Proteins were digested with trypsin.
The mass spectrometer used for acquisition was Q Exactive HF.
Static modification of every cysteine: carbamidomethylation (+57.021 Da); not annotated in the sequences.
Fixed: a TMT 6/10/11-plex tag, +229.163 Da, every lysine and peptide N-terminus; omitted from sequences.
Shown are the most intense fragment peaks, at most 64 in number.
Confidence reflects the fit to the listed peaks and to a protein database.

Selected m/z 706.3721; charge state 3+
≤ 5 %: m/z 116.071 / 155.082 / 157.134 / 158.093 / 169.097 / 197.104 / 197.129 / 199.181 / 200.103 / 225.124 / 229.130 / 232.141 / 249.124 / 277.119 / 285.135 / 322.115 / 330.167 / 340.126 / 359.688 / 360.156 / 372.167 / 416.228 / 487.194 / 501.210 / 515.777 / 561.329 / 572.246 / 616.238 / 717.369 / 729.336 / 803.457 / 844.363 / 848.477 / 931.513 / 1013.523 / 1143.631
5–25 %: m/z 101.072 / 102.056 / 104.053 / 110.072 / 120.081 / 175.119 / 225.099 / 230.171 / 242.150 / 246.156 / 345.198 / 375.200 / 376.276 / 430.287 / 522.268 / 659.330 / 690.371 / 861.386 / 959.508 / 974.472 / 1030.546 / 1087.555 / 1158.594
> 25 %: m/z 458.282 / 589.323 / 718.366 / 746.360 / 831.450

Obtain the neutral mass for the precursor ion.
The expression (m/z − 1.00728) × 3 evaluates to 2116.094 Da.

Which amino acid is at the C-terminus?
That is arginine (R).

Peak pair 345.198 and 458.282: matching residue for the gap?
Difference 113.084, in line with leucine or isoleucine (L/I) (residue mass 113.084).

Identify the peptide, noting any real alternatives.
DLMELQALIDSHFEAR
Confidence: almost certain, 99%

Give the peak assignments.
b4 = 718.366, y6 = 746.360, b3 = 589.323, b5 = 831.450, b2 = 458.282, y2 = 246.156, immonium H = 110.072, b6 = 959.508, y7 = 861.386, intact tag = 230.171, b1 = 345.198, immonium Q = 101.072, y4 = 522.268, y1 = 175.119, y8 = 974.472, a4 = 690.371, immonium F = 120.081, b7 = 1030.546, immonium E = 102.056, int SH = 225.099, y10 = 1158.594, a2 = 430.287, y5 = 659.330, int LQ = 242.150, y3 = 375.200, y9 = 1087.555, immonium M = 104.053, a3 = 561.329, int SHF = 372.167, a5 = 803.457, int DSH = 340.126, y5++ = 330.167, y2-NH3 = 229.130, y7-NH3 = 844.363, int DSH-H2O = 322.115, y6-NH3 = 729.336, int HF = 285.135, y1-NH3 = 158.093, a6 = 931.513, int SHFE = 501.210, int FE = 277.119, b8 = 1143.631, int QA = 200.103, b7-NH3 = 1013.523, int FE-CO = 249.124, int DSHF = 487.194, int SH-CO = 197.104

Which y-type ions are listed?
y1, y2, y3, y4, y5, y6, y7, y8, y9 and y10.

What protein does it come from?
Troponin T, fast skeletal muscle (Tnnt3, Q9QZ47), residues 81 to 96.

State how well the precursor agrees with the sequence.
+5.6 ppm, based on a calculated m/z of 706.3681.